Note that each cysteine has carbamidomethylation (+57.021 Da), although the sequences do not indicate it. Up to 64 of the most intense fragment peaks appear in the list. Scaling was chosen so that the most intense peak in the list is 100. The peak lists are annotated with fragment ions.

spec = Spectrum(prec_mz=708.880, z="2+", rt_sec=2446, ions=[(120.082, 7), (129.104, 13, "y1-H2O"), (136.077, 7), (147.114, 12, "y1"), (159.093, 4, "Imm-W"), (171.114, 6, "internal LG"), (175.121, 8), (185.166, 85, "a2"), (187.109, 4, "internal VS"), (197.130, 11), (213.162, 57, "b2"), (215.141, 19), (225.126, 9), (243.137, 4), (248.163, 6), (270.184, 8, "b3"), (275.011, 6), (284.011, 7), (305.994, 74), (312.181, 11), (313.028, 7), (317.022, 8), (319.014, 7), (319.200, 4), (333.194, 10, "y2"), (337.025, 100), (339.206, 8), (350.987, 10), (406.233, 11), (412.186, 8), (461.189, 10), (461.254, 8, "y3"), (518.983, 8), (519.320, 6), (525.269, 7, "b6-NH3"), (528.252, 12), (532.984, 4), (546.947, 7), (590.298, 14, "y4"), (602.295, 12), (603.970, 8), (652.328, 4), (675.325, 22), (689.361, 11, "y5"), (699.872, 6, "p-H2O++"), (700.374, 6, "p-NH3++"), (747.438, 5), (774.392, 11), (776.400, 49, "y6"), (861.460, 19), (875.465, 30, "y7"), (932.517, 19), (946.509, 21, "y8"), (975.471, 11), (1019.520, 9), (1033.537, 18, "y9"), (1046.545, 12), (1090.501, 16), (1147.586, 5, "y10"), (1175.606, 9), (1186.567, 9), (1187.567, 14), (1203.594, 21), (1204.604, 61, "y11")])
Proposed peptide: VLGNSAVSVEQWK, confident
Formula: C63H101N17O20 | Calculated mass: 1415.7409 Da | Bond coverage: 11 of 12 | Protein match: General transcription and DNA repair factor IIH helicase/translocase subunit XPB (ERCC3, P19447) | Stretches of unproven order: V1-L2

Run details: Sample organism: Homo sapiens. Fragmentation: HCD.